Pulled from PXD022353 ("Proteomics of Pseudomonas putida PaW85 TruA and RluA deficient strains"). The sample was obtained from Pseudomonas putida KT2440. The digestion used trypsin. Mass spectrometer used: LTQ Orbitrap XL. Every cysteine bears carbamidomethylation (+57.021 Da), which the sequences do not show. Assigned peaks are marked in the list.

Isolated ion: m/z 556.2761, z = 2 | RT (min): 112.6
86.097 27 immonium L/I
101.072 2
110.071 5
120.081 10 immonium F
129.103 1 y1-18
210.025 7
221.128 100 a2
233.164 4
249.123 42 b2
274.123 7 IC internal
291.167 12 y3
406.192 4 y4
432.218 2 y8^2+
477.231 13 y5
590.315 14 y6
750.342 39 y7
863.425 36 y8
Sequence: TFICIADGSK 99%
Modifications: only the fixed ones; Formula: C48H78N12O16S; Calculated monoisotopic mass: 1110.5379 Da; Error: -0.3 ppm; Explained intensity: 95%; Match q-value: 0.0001; Protein match: Ribose-5-phosphate isomerase A (rpiA, Q88CN0); Position in protein: 116-125; Observed mass: 1110.538 Da